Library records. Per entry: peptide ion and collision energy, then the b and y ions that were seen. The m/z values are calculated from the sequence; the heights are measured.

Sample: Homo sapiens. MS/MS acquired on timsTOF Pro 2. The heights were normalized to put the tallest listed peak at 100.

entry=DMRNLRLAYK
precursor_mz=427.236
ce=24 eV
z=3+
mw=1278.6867
             mz  norm. int. [%]           label
===============================================
        310.176              66              y2
        325.703              44            y5++
        393.706              84            b6++
        439.266              86            y7++
        485.766              98            b8++
        494.297              57              y4
        517.219              58              b4
        567.298             100            b9++
        630.303              60              b5
        899.488              68              b7

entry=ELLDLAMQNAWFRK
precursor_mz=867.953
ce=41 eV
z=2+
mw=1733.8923
             mz  norm. int. [%]           label
===============================================
        243.134             100              b2
        303.214              44              y2
        471.245              50              b4
        584.329              11              b5
        636.362              57              y4
        655.366              54              b6
        707.399              69              y5
        786.407               5              b7
        821.442               5              y6
        914.465              46              b8
        949.500              66              y7
       1028.508              49              b9
       1080.541              56              y8
       1099.545              29             b10
       1151.578              58              y9
       1264.662              36             y10
       1285.625              60             b11
       1379.689              36             y11
       1432.693              17             b12
       1492.773              40             y12

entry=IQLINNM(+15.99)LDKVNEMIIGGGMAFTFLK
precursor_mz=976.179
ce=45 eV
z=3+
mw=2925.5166
             mz  norm. int. [%]           label
===============================================
        242.150              41              b2
        355.234              56              b3
        407.265              57              y3
        468.318              28              b4
        508.313              45              y4
        582.361              34              b5
        655.381              59              y5
        706.882              41           b12++
        726.419              46              y6
        771.403              55           b13++
        836.923              82           b14++
        843.439              25              b7
        857.459              23              y7
        893.466              40           b15++
        914.480              23              y8
        950.008              60           b16++
        971.502              29              y9
       1028.523              52             y10
       1035.540              20           b19++
       1071.550              42              b9
       1116.067              58           y20++
       1141.607             100             y11
       1199.645              10             b10
       1230.110              45           y22++
       1254.692              33             y12
       1286.652              21           y23++
       1298.714              22             b11
       1343.194              31           y24++
       1385.732               5             y13
       1412.757              43             b12

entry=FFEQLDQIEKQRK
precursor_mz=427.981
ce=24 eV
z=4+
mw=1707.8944
             mz  norm. int. [%]           label
===============================================
        280.187              39            y4++
        295.144              42              b2
        344.709             100            y5++
        424.187              31              b3
        431.272              40              y3
        522.793              47            y8++
        559.367              27              y4
        579.336              64            y9++
        643.365              34           y10++
        665.329              14              b5
        688.410              42              y5
        801.494              29              y6
       1044.580              39              y8

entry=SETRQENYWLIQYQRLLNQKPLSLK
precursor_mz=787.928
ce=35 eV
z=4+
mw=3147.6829
             mz  norm. int. [%]           label
===============================================
        366.170              40            b6++
        407.263              35            y7++
        423.191              33            b7++
        460.313              35              y4
        474.231              13              b4
        504.723              40            b8++
        557.366              29              y5
        577.369              22           y10++
        597.762              32            b9++
        602.289              33              b5
        654.304             100           b10++
        685.461              21              y6
        710.846               4           b11++
        719.449              34           y12++
        731.332              30              b6
        774.876              30           b12++
        800.980              30           y13++
        813.519              18              y7
        845.375              20              b7
        865.010              37           y14++
        921.552              59           y15++
        927.562              17              y8
        978.094              32           y16++
       1008.438              19              b8
       1040.646              16              y9
       1055.029              20           b16++
       1071.133              28           y17++
       1111.571              27           b17++
       1152.665              22           y18++
       1168.593              31           b18++
       1194.517              13              b9
       1307.601              13             b10

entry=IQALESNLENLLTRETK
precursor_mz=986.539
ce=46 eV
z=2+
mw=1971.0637
             mz  norm. int. [%]           label
===============================================
        242.150              73              b2
        426.271              93              b4
        533.304              61              y4
        555.314              36              b5
        634.352             100              y5
        747.436              60              y6
        860.520              72              y7
        869.473              83              b8
        974.563              48              y8
       1103.605               9              y9
       1216.690              47             y10
       1225.642              87             b11
       1330.733              41             y11
       1546.807              22             y13

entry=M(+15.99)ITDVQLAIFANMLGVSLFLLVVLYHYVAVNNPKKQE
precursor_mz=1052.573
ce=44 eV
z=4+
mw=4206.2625
             mz  norm. int. [%]           label
===============================================
        261.127              15              b2
        576.270              24              b5
        629.362              26              y5
        704.328              32              b6
        817.412              25              b7
        888.450              30              b8
       1001.534              58              b9
       1027.553              59              y9
       1064.102              62           y18++
       1148.602              25             b10
       1237.694              42           y21++
       1315.739             100           y23++
       1333.682              22             b12
       1372.281              39           y24++
       1494.823              39           y26++